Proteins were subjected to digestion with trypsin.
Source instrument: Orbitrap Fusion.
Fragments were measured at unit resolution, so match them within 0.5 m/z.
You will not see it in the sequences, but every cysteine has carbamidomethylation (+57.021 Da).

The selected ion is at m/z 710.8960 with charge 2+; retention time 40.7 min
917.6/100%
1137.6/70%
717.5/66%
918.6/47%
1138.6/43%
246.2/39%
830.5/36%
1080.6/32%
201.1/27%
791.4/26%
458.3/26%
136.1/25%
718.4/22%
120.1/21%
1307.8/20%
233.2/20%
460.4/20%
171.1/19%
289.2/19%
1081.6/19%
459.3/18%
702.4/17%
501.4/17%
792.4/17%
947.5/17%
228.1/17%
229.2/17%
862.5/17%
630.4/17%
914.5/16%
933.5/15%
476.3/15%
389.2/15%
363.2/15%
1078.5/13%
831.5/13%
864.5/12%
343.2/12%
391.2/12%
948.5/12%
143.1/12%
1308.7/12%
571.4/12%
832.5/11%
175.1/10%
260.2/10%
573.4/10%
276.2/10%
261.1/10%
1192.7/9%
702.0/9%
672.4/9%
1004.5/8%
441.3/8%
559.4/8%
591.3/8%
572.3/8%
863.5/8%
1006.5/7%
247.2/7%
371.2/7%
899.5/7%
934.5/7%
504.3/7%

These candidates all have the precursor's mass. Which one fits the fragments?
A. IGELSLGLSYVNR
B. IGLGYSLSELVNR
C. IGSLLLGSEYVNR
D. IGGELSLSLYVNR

Selected: B, IGLGYSLSELVNR. Count of matched b and y ions: 5 for A, 15 for B, 5 for C and 7 for D.

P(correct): 0.99
Labelled peaks: 136.1 -> Y immonium, 143.1 -> a_2, 171.1 -> b_2, 175.1 -> y_1, 289.2 -> y_2, 371.2 -> y_3-NH3, 476.3 -> a_5, 501.4 -> y_4, 504.3 -> b_5, 591.3 -> b_6, 630.4 -> y_5, 702.0 -> p-H2O(2+), 717.5 -> y_6, 718.4 -> y_6 13C, 791.4 -> b_8, 792.4 -> b_8 13C, 830.5 -> y_7, 831.5 -> y_7 13C, 899.5 -> y_8-H2O, 917.6 -> y_8, 918.6 -> y_8 13C, 1080.6 -> y_9, 1081.6 -> y_9 13C, 1137.6 -> y_10, 1138.6 -> y_10 13C, 1307.8 -> y_12, 1308.7 -> y_12 13C